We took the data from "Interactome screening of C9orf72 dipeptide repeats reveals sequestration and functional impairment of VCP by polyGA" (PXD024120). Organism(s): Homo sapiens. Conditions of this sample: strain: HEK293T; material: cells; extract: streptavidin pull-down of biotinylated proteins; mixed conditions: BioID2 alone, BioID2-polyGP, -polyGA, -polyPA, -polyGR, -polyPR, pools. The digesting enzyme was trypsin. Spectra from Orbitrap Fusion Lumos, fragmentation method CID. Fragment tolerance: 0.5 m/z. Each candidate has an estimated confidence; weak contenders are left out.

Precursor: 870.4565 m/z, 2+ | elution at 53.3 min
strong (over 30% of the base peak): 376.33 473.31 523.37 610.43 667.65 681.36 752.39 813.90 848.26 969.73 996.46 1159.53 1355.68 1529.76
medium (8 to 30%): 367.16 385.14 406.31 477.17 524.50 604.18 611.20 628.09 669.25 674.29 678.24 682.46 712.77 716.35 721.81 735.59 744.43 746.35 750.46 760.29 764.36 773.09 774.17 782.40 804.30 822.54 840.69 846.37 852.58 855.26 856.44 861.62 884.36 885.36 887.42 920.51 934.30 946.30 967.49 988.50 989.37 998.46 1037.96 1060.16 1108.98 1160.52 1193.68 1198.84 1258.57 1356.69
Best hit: LPSSPVYEDAASFK(tmt)
Confidence: 0.99
PTMs: a TMT 6/10/11-plex tag on K14
Theoretical neutral mass: 1738.8981 Da
Share of listed intensity explained: 55%
Bonds covered: 12 of 13
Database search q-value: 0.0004
Protein: Src substrate cortactin (CTTN, Q14247)
Protein positions: 415-428
Protein's organism: Homo sapiens
Neutral mass: 1738.898 Da
Stretches of unproven order: E8-D9
Fragment annotation: y(1) = 376.33 | y(2) = 523.37 | y(3) = 610.43 | y(4) = 681.36 | y(5) = 752.39 | y(7) = 996.46 | y(8) = 1159.53 | y(9) = 1258.57 | y(10) = 1355.68 | y(11)^2+ = 721.81 | y(12) = 1529.76 | y(13)^2+ = 813.90 | b(4) = 385.14 | b(7) = 744.43 | b(9) = 988.50 | b(4)-H2O = 367.16 | a(7) = 716.35 | precursor-H2O^2+ = 861.62 | y(2) 13C = 524.50 | y(4) 13C = 682.46 | y(8) 13C = 1160.52 | y(10) 13C = 1356.69